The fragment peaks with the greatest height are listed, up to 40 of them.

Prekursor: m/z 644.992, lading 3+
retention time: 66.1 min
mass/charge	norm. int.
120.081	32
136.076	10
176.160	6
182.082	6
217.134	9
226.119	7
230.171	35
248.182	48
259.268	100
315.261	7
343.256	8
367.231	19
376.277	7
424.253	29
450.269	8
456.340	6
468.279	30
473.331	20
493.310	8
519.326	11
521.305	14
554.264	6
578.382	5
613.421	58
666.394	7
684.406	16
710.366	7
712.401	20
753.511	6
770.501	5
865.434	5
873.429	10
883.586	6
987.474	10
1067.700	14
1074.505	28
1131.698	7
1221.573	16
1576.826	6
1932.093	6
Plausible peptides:
* [TMT6plex]-HTPFFSNYRPQFY | 0.99
Molecular formula: C91[13C]4H126N21[15N]O22
Share of listed intensity explained: 38%
Bond coverage: 9 of 12
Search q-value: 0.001
Protein: Elongation factor Tu (tuf, P33166)
Residues: 322-334
Organism: Bacillus subtilis
Neutral mass: 1931.954 Da
Cleavage: one end was not made by the enzyme
Ion assignments:
ion	m/z
imm(F)	120.081
imm(Y)	136.076
y1	182.082
intact tag	230.171
b1	367.231
b2-H2O	450.269
b2	468.279
y4	554.264
a4	684.406
y5	710.366
b4	712.401
y6	873.429
y7	987.474
y8	1074.505
y9	1221.573

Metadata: The sample comes from Bacillus subtilis PY79. Conditions of this sample: strain: PY79; material: mature spores; extract: high pH reversed-phase peptide fraction; fraction: 8. The proteins were cleaved with trypsin. Data acquired on Orbitrap Fusion.